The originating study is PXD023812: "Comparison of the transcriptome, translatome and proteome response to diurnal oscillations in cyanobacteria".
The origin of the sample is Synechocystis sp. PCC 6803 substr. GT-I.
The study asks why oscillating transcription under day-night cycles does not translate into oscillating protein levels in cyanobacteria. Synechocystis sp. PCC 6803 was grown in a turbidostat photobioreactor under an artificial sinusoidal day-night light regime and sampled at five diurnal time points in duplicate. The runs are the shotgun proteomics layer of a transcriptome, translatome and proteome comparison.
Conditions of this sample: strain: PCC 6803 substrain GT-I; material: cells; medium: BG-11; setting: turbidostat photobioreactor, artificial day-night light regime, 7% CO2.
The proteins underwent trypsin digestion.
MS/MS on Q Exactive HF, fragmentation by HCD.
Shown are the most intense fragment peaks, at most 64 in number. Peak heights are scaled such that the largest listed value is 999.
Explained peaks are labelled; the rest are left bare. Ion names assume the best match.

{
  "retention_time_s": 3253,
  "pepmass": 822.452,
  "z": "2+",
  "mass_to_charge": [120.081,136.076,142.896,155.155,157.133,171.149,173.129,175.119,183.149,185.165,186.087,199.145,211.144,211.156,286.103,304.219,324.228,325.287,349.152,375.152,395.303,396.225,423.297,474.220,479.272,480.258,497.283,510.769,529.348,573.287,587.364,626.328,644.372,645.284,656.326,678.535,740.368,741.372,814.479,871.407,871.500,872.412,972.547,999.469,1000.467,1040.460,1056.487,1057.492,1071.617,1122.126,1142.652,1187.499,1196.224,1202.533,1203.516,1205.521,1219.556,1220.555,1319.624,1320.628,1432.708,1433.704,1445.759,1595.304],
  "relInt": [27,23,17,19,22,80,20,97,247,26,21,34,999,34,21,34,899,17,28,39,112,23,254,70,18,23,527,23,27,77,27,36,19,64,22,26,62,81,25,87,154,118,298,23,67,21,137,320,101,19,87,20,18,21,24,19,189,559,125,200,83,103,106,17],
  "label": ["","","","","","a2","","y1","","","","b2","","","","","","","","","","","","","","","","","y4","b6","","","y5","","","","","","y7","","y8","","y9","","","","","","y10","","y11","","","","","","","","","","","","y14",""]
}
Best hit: VVSSEAVTGAVDQLLR, probability 99%
Modified residues: none
Molecular formula: C70H122N20O25
Calculated mass: 1642.8890 Da
Backbone bonds with an ion: 9 of 15
Precursor neutral mass: 1642.889 Da